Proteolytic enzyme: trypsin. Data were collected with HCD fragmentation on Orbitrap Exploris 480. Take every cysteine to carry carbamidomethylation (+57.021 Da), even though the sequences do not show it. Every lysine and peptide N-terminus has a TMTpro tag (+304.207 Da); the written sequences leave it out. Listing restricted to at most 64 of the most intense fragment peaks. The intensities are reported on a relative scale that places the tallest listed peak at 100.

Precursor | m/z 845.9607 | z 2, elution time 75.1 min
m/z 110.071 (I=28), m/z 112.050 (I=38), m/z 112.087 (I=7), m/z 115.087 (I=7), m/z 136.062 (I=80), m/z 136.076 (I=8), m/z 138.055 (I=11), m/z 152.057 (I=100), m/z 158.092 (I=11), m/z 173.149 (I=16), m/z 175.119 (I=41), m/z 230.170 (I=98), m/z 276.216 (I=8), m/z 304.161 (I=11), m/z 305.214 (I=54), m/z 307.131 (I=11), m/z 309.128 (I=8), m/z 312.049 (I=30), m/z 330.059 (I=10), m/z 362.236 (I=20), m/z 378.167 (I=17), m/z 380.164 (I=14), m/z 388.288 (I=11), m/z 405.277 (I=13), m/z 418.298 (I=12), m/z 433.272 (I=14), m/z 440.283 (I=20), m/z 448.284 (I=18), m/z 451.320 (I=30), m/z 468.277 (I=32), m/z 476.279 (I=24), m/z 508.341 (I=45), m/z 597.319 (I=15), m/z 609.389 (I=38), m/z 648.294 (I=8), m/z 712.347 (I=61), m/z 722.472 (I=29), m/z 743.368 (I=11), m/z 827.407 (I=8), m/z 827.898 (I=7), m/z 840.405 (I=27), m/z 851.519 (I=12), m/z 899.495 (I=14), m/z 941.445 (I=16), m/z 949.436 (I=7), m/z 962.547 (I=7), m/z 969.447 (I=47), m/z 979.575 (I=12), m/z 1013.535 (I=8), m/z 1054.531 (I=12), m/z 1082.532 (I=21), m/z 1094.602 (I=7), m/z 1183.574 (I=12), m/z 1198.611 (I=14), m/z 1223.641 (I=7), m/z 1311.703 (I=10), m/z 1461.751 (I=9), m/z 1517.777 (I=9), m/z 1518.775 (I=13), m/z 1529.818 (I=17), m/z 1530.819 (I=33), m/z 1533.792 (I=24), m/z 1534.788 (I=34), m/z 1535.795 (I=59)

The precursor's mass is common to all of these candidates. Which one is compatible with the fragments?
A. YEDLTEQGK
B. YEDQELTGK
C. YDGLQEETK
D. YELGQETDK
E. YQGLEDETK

YEDQELTGK, candidate B. Count the b and y ions that match: 9 for A, 15 for B, 3 for C, 5 for D and 3 for E.

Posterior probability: 99%
Annotation: 451.320 [y1 +K] | 508.341 [y2 +G] | 609.389 [y3 +T] | 722.472 [y4 +L] | 851.519 [y5 +E] | 979.575 [y6 +Q] | 1094.602 [y7 +D] | 1223.641 [y8 +E] | 468.277 [b1 +Y] | 597.319 [b2 +E] | 712.347 [b3 +D] | 840.405 [b4 +Q] | 969.447 [b5 +E] | 1082.532 [b6 +L] | 1183.574 [b7 +T] | 962.547 [y6-NH3] | 440.283 [a1] | 1054.531 [a6] | 136.076 [Imm-Y] | 305.214 [intact tag]